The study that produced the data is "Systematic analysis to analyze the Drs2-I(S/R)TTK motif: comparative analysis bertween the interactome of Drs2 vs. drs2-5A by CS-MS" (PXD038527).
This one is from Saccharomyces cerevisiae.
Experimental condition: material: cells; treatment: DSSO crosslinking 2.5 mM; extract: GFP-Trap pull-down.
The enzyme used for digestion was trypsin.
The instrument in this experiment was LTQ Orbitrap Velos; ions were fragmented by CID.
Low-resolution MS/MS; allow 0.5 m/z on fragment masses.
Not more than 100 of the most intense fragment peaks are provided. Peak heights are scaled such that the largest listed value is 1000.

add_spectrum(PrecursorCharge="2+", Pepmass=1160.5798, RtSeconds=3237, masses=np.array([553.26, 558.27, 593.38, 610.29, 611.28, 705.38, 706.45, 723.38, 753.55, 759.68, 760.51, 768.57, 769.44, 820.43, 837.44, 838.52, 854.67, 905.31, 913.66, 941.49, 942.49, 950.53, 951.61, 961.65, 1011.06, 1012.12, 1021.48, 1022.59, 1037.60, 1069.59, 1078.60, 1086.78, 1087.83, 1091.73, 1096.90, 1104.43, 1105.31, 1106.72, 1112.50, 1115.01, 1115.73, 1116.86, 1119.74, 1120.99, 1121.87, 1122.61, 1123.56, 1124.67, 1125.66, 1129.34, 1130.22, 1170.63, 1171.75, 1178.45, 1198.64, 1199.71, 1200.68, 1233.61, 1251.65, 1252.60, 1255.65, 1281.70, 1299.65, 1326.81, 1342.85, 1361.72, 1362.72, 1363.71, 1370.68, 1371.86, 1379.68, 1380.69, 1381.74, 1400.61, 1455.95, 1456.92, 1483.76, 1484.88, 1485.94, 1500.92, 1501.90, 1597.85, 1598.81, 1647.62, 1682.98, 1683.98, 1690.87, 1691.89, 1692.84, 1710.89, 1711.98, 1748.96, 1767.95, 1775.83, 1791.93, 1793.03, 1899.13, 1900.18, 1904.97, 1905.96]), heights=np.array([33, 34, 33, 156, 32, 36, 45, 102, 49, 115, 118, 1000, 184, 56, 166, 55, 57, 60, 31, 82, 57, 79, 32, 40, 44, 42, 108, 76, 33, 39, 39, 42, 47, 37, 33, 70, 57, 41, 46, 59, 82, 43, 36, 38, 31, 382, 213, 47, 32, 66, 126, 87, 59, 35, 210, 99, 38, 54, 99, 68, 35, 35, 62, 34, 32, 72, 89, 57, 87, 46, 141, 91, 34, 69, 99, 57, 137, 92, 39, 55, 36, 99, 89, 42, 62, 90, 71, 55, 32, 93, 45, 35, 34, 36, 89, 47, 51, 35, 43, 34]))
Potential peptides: {"IWVLTGDRQETAINIGMSC(+57.02)R": "99%"}
PTMs: carbamidomethylation on C19; Precursor error: -0.6 ppm; Intensity explained: 66%; Bonds covered: 12 of 19; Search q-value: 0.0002; Protein match: Phospholipid-transporting ATPase DRS2 (DRS2, P39524); Location: 831-850; Species: Saccharomyces cerevisiae; Residues whose order the peaks leave open: I1-W2, V3-D7, S18-R20
Matched peaks: y_4 at 553.26 | y_5 at 610.29 | y_5+i at 611.28 | y_6-H2O at 705.38 | y_6 at 723.38 | y_13^2 at 768.57 | y_7-NH3 at 820.43 | y_7 at 837.44 | y_7+i at 838.52 | a_8 at 913.66 | b_8 at 941.49 | b_8+i at 942.49 | y_8 at 950.53 | y_8+i at 951.61 | y_18^2 at 1011.06 | y_9 at 1021.48 | y_9+i at 1022.59 | b_9 at 1069.59 | y_10 at 1122.61 | y_10+i at 1123.56 | a_10 at 1170.63 | b_10 at 1198.64 | b_10+i at 1199.71 | y_11-H2O at 1233.61 | y_11 at 1251.65 | y_11+i at 1252.60 | b_11-H2O at 1281.70 | b_11 at 1299.65 | y_12-H2O at 1361.72 | y_12-NH3 at 1362.72 | y_12-NH3+i at 1363.71 | b_12 at 1370.68 | b_12+i at 1371.86 | y_12 at 1379.68 | y_12+i at 1380.69 | b_13 at 1483.76 | b_13+i at 1484.88 | b_14 at 1597.85 | b_14+i at 1598.81 | a_15 at 1682.98 | y_15-NH3 at 1690.87 | y_15-NH3+i at 1691.89 | b_15 at 1710.89 | b_15+i at 1711.98 | b_16 at 1767.95 | y_16-NH3 at 1791.93 | y_16-NH3+i at 1793.03 | b_17 at 1899.13 | b_17+i at 1900.18 | y_17-NH3 at 1904.97 | y_17-NH3+i at 1905.96